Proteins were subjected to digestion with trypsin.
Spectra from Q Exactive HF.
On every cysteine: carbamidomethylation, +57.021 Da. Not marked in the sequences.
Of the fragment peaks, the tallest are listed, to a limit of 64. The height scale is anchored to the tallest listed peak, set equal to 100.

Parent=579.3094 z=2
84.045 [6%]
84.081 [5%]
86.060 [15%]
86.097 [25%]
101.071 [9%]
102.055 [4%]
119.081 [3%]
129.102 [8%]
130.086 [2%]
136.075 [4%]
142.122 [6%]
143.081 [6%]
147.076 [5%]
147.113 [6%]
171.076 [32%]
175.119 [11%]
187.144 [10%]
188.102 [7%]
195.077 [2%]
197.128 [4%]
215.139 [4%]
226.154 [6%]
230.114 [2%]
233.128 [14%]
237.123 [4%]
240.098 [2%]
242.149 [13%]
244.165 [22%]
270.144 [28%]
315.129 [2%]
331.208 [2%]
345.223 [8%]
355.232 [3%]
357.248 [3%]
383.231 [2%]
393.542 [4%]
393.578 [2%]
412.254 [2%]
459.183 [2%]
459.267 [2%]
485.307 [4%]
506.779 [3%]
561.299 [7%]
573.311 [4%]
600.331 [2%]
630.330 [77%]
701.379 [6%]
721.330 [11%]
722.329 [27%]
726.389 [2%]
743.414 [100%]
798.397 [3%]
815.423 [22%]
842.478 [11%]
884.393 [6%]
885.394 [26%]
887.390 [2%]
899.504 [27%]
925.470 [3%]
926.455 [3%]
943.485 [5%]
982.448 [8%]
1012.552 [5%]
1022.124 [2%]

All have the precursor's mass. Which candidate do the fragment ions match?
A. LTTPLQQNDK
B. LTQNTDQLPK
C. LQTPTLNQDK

B - LTQNTDQLPK. Per candidate, the matched b and y ions number 3 for A, 9 for B and 3 for C.

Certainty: 99%
Matched peaks:
84.045 → immonium Q-NH3
84.081 → immonium K-NH3
86.097 → immonium L/I
101.071 → immonium Q
129.102 → y(1)-H2O
130.086 → y(1)-NH3
147.113 → y(1)
187.144 → a(2)
197.128 → b(2)-H2O
215.139 → b(2)
226.154 → y(2)-H2O
244.165 → y(2)
357.248 → y(3)
485.307 → y(4)
600.331 → y(5)
701.379 → y(6)
798.397 → y(7)-NH3
815.423 → y(7)
925.470 → y(8)-H2O
926.455 → y(8)-NH3
943.485 → y(8)
Probable second peptide in the scan: SSPYCTDVAR, 2+, precursor 578.26. Ions: y(1) 175.119, y(3) 345.223, y(5) 561.299, y(6) 721.330, y(7) 884.393